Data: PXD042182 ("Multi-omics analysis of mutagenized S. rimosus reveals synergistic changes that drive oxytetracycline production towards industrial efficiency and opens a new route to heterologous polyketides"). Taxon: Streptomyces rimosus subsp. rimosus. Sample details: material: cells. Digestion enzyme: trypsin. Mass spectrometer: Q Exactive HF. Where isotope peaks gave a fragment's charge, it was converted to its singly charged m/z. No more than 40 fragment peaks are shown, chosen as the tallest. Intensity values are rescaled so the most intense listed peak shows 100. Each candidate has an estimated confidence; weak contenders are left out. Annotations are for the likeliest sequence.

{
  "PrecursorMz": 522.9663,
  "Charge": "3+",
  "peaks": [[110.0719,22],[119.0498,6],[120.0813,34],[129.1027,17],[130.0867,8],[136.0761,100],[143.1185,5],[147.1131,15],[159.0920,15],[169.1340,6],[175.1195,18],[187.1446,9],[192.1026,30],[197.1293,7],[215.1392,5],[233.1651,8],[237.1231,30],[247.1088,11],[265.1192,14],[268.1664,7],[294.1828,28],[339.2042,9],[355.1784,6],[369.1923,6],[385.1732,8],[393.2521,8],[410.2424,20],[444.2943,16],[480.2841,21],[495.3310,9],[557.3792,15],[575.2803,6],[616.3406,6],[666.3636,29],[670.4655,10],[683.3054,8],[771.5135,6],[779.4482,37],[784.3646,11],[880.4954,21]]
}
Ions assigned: [(175.1195, "y1 +R"), (444.2943, "y4 +GLV"), (557.3792, "y5 +L"), (670.4655, "y6 +L"), (771.5135, "y7 +T"), (385.1732, "b4"), (683.3054, "b7 +PSN")]
Sequence: PSAEPSNLTLLGLVR
Confidence: 90%
Molecular formula: C69H119N19O22
Calculated monoisotopic mass: 1565.8777 Da
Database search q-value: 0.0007
Taxon: Streptomyces rimosus